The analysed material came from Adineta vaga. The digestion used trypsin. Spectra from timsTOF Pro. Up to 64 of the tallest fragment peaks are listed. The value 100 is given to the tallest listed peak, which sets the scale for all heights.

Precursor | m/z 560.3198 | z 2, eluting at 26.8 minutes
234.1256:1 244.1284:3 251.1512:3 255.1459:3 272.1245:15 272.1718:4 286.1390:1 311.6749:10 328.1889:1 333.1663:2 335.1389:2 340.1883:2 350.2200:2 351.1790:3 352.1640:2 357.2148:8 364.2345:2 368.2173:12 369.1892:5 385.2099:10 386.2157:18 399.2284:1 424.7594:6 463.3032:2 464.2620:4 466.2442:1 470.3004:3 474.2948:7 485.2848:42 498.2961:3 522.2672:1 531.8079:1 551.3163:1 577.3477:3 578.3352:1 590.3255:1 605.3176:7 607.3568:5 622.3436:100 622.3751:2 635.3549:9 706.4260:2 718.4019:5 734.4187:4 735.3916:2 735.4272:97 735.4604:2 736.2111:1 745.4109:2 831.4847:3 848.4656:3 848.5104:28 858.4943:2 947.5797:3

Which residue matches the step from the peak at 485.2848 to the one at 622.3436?
Gap: 137.0588 | Match: histidine (H) | Residue mass: 137.0589

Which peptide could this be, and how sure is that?
  GDIVLHVNPR (prob. 99%)

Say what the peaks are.
251.1512: internal-LH
255.1459: y2-NH3
272.1718: y2
286.1390: b3
311.6749: y5++
328.1889: internal-DIV
350.2200: internal-VLH
351.1790: internal-HVN
357.2148: a4
368.2173: y6++
369.1892: y3-NH3
385.2099: b4
386.2157: y3
463.3032: internal-IVLH
464.2620: b9-H2O++
470.3004: a5
474.2948: y8++
485.2848: y4
498.2961: b5
531.8079: y9++
551.3163: precursor-H2O++
605.3176: y5-NH3
607.3568: a6
622.3436: y5
635.3549: b6
706.4260: a7
718.4019: y6-NH3
734.4187: b7
735.4272: y6
848.4656: b8
947.5797: y8

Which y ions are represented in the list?
y2, y3, y4, y5, y6, y8 and y9.

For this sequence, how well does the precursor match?
theoretical_mz=560.3171; error=+4.8 ppm.